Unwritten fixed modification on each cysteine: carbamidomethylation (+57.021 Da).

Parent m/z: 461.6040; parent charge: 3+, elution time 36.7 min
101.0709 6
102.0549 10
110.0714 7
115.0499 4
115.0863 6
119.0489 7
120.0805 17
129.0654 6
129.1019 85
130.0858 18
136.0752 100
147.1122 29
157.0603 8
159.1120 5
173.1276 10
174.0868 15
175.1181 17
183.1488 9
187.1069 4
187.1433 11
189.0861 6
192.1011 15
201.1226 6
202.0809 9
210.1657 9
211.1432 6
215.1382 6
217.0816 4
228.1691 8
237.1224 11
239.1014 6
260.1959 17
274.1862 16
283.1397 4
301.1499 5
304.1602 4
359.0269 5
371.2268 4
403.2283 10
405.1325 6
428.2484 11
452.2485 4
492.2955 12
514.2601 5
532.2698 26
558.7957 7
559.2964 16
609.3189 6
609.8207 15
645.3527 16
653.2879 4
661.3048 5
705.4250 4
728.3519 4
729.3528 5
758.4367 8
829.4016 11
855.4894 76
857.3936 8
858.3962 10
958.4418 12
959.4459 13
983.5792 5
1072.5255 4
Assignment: NSVVKPLLEEVR
Assignment confidence: 0.99
PTMs: none; Chemical formula: C61H107N17O19; Precursor error: -2.0 ppm; Backbone bonds with an ion: 10 of 11; Peptide ends: one end was not made by the enzyme; Residues the ladder does not order: N1-S2
Ions assigned: 855.4894 y7, 532.2698 y4, 175.1181 y1, 274.1862 y2, 645.3527 y5, 174.0868 a2, 492.2955 y8^2, 428.2484 y7^2, 403.2283 y3, 102.0549 immonium E, 202.0809 b2, 758.4367 y6, 983.5792 y8, 301.1499 b3, 514.2601 y4-H2O, 283.1397 b3-H2O

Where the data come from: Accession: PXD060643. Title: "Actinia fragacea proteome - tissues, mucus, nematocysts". The sample derives from Actinia fragacea. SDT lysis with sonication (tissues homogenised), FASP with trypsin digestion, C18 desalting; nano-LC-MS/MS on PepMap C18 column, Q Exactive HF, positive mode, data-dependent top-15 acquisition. Peptides were generated by digestion with trypsin. The fragmentation method was HCD, and the measurements were made on Q Exactive HF.